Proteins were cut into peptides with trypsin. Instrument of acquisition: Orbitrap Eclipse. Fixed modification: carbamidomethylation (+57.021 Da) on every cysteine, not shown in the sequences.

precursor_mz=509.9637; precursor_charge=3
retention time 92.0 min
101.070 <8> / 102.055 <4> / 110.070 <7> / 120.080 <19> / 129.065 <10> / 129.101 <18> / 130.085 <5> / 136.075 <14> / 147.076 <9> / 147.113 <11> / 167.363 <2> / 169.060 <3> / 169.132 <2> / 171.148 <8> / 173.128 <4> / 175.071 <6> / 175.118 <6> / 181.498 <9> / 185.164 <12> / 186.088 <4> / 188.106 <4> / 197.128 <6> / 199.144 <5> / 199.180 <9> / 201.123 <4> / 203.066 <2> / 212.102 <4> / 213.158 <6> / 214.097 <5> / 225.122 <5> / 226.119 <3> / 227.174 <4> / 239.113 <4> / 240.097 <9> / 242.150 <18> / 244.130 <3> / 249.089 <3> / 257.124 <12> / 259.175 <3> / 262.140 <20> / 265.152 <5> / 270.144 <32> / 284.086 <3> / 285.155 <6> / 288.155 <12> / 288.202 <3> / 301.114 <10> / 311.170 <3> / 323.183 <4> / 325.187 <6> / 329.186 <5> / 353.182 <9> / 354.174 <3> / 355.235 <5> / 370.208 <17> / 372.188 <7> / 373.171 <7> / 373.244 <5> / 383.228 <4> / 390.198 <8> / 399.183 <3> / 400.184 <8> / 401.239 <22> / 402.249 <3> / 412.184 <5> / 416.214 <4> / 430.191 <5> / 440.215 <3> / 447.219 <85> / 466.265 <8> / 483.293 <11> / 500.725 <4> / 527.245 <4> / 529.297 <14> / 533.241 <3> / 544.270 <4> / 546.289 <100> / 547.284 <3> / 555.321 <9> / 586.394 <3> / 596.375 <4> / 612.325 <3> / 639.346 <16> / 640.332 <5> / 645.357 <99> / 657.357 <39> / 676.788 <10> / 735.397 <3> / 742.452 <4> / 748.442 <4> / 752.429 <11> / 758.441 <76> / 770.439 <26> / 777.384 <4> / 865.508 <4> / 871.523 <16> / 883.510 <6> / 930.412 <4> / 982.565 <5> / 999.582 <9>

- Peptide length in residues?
  14 residues in total.

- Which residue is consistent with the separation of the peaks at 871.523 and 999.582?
  Observed difference: 128.059. Matching residue: glutamine (Q). Residue mass: 128.059.

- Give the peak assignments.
  - 147.113: y1 +K
- 262.140: y2 +D
- 390.198: y3 +Q
- 447.219: y4 +G
- 546.289: y5 +V
- 645.357: y6 +V
- 323.183: y6^2
- 758.441: y7 +L
- 871.523: y8 +I
- 999.582: y9 +Q
- 175.071: b2 +SS
- 288.155: b3 +I
- 401.239: b4 +I
- 529.297: b5 +Q
- 657.357: b6 +Q
- 770.439: b7 +I
- 129.101: y1-H2O
- 130.085: y1-NH3
- 244.130: y2-H2O
- 372.188: y3-H2O
- 373.171: y3-NH3
- 430.191: y4-NH3
- 555.321: y10-H2O^2
- 270.144: b3-H2O
- 383.228: b4-H2O
- 639.346: b6-H2O
- 640.332: b6-NH3
- 752.429: b7-H2O
- 865.508: b8-H2O
- 147.076: a2
- 373.244: a4
- 171.148: VV-CO internal
- 173.128: SI-CO internal
- 185.164: LV-CO internal
- 186.088: GQ internal
- 199.144: VV internal
- 199.180: II-CO internal
- 201.123: SI internal
- 213.158: LV internal
- 227.174: II internal
- 242.150: IQ internal
- 257.124: QQ internal
- 285.155: VGQ internal
- 301.114: GQD internal
- 355.235: IIQ internal
- 370.208: IQQ internal
- 400.184: VGQD internal
- 483.293: IIQQ internal
- 101.070: Imm-Q

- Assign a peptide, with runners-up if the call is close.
  SSIIQQILVVGQDK
Reliability: 99%